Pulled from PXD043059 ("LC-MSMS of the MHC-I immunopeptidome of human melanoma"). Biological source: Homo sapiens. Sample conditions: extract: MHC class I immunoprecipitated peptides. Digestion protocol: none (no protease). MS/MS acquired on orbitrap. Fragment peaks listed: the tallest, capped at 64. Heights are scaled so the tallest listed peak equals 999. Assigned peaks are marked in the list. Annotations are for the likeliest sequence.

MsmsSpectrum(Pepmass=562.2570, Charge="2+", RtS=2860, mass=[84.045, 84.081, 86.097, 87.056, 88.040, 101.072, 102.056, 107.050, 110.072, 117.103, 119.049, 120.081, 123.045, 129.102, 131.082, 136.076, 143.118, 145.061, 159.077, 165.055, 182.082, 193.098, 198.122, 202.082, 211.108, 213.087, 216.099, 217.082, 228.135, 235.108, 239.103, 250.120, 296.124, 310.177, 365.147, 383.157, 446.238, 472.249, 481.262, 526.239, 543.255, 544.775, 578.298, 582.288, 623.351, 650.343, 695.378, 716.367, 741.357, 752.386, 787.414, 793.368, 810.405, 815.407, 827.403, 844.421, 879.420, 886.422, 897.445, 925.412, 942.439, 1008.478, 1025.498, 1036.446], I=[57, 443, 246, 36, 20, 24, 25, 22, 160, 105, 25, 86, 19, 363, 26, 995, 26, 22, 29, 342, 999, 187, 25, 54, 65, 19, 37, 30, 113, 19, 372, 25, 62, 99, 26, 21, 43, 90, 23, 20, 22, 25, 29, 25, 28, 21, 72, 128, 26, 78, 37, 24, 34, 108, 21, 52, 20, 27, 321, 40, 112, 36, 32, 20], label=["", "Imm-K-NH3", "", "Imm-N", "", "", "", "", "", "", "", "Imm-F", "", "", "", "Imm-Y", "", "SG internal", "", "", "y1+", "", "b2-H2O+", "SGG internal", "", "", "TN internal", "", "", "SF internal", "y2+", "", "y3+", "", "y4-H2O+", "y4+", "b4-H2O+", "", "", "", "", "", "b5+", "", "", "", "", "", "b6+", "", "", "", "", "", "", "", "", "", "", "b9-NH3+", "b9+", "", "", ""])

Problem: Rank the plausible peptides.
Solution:
  KSFTNYSGGY | 99%

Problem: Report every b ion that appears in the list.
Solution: b5, b6 and b9.

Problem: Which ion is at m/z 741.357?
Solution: The ion b6+ gives the peak at m/z 741.357; it corresponds to the first 6 residues (KSFTNY), charge 1+.

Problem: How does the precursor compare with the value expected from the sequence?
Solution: m/z (calc) = 562.2564; error = +1.1 ppm.

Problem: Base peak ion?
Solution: At m/z 182.082: y1+, corresponding to the last residue (Y), charge 1+.